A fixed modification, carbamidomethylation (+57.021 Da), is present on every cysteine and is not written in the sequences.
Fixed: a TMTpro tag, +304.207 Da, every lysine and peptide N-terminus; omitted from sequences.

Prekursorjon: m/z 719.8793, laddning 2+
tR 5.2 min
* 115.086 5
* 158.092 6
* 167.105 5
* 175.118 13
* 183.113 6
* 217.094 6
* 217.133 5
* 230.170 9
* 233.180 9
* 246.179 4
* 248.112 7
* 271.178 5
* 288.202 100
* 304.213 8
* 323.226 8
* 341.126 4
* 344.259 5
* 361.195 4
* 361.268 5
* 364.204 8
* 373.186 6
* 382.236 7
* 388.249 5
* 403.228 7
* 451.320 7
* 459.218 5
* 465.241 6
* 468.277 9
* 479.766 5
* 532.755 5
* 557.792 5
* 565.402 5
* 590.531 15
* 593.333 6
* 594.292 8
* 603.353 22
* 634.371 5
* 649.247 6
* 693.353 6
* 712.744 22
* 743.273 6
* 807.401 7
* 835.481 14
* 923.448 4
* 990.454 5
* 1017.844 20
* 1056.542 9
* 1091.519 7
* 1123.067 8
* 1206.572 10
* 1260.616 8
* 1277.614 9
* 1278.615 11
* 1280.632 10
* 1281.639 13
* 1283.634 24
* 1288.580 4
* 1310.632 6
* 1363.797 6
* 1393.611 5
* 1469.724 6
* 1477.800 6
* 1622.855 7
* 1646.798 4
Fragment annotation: 175.118 y1, 288.202 y2, 403.228 y3, 465.241 b1, 594.292 b2, 693.353 b3, 923.448 b5, 158.092 y1-NH3, 271.178 y2-NH3
Proposed sequence: CEVETLDLR, high
PTMs: only the fixed ones | Formula: C54[13C]7H104N14[15N]2O21S | Precursor mass error: -1.2 ppm | Explained intensity: 26% | Backbone bonds with an ion: 7 of 8 | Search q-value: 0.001 | Protein match: Autophagy-related protein 2 homolog A (ATG2A, Q2TAZ0) | Residues: 1169-1177 | Protein's organism: Homo sapiens | Precursor neutral mass: 1437.744 Da

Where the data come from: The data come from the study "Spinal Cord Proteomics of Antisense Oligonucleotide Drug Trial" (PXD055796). The biological material was derived from Homo sapiens. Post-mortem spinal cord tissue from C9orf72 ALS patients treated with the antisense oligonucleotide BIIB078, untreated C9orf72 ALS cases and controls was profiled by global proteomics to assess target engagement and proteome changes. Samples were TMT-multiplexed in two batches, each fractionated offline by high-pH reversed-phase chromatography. Conditions of this sample: run type: fraction series; material: spinal cord tissue; extract: high-pH reversed-phase peptide fraction; fraction: 43. The proteins had been digested by trypsin. Instrument: Orbitrap Astral (fragmentation by HCD).